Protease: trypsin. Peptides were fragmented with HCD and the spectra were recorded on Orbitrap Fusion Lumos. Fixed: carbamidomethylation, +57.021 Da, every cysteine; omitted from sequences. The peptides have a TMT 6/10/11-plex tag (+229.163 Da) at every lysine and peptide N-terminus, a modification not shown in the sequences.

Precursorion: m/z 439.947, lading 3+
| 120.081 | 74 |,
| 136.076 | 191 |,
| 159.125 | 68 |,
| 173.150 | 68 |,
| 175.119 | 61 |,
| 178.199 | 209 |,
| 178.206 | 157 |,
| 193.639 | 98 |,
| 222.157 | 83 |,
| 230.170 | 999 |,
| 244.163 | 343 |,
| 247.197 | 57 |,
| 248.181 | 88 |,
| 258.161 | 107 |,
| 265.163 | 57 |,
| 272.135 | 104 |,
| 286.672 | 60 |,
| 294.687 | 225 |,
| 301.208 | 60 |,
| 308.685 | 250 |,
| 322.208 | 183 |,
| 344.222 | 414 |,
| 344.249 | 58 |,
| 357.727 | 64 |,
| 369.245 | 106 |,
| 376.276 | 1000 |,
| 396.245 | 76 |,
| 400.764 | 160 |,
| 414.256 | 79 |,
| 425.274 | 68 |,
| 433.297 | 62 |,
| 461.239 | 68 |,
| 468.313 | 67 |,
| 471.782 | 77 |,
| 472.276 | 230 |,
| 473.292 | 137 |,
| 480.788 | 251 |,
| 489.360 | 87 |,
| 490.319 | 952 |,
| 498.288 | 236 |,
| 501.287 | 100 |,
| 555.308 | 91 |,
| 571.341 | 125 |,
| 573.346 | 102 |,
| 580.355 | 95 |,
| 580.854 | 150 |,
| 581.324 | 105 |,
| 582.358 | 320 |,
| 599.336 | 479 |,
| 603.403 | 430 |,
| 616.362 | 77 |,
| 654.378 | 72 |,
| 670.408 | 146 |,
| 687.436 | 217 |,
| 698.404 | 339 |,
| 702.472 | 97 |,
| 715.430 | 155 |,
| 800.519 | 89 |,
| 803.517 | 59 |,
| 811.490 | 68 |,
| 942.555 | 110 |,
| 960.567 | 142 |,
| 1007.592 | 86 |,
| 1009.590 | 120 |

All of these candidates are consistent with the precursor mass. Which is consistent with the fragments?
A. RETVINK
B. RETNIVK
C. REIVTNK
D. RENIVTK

A fits best. Matched b and y ions: 12 for A, 9 for B, 7 for C and 6 for D.

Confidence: 99%
Peak labels: 193.639 b1 2+, 230.170 intact tag, 258.161 b2 2+, 308.685 b3 2+, 376.276 y1, 471.782 b6 2+, 473.292 y2-NH3, 490.319 y2, 498.288 b2-NH3, 599.336 b3-NH3, 603.403 y3, 616.362 b3, 687.436 a4, 698.404 b4-NH3, 702.472 y4, 715.430 b4, 803.517 y5, 811.490 b5-NH3, 942.555 b6